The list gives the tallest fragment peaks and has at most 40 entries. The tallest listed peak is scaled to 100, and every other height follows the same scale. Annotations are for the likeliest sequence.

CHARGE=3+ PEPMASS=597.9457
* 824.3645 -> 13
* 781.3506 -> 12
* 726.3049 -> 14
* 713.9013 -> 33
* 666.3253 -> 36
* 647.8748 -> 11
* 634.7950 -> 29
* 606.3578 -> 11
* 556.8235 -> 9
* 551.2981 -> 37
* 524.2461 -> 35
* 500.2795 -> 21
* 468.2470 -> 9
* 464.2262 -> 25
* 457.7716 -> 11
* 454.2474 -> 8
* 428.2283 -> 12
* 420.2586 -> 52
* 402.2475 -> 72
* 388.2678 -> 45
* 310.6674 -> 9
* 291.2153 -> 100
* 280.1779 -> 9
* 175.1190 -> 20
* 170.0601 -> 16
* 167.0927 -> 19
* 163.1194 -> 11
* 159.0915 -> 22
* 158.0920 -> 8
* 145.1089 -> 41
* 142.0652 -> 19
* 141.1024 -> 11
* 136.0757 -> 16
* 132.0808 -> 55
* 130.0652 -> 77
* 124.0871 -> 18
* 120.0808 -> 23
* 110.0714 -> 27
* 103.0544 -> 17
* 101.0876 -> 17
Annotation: 175.1190 = y1, 524.2461 = y4, 726.3049 = y6, 464.2262 = b3, 310.6674 = b4++, 468.2470 = b7++, 634.7950 = b10++, 158.0920 = y1-NH3, 120.0808 = immonium F, 136.0757 = immonium Y, 145.1089 = whole tag
Peptide: [iTRAQ4plex]-FGDRFPAMSDAYDR (good)
Molecular formula: C76[13C]3H114N21[15N]O24S
Theoretical neutral mass: 1790.8168 Da
Mass error: -0.9 ppm
Share of listed intensity explained: 22%
Bond coverage: 6 of 13
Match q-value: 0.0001
Protein match: Purine nucleoside phosphorylase (PNP, P00491)
Location: 155-168
Neutral mass: 1790.815 Da
Order not shown by the fragments: F1-D3, F5-A7, S9-D10, A11-D13

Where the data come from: Sample source (organism): Homo sapiens. Sample conditions: material: brain vessel tissue; groups in itraq mix: control and three intracranial aneurysm subgroups (pooled). Cleavage enzyme: trypsin. Fragment spectra were generated by HCD and measured on LTQ Orbitrap.